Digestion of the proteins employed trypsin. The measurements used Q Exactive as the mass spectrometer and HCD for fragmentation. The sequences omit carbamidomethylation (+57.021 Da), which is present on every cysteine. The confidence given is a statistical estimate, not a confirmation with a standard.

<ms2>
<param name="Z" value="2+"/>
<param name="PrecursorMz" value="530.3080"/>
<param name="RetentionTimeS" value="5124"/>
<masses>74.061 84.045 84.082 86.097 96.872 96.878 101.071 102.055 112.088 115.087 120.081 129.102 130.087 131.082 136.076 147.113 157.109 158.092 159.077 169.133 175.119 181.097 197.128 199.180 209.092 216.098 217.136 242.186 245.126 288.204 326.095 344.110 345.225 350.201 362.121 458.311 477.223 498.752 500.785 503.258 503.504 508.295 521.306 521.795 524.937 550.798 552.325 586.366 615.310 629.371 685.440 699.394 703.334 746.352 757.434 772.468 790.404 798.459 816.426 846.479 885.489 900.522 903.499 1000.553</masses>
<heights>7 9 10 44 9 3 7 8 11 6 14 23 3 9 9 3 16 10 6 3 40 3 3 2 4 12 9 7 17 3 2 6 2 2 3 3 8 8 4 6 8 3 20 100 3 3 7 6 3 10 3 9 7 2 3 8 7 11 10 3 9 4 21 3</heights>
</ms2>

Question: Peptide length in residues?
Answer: The peptide is 9 residues long.

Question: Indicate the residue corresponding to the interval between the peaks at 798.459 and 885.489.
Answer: The gap equals 87.030 and corresponds to serine (S), which has a residue mass of 87.032.

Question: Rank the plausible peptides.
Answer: RGPQLFVSR, probability 0.99

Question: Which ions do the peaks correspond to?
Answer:
ion	m/z
Imm-Q-NH3	84.045
Imm-L/I	86.097
Imm-Q	101.071
Imm-R-NH3	112.088
Imm-F	120.081
y1-H2O	157.109
y1-NH3	158.092
y1	175.119
y2-NH3	245.126
b6++	350.201
y4	508.295
parent-H2O++	521.306
parent-NH3++	521.795
b5	552.325
b6	699.394
b7	798.459
y7	846.479
b8	885.489
y8	903.499

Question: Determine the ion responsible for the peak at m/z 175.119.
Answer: You are looking at y1 at m/z 175.119, which corresponds to the last residue (R), charge 1+.

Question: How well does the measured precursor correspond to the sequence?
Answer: The calculated m/z equals 530.3065; accordingly, the error equals +2.8 ppm.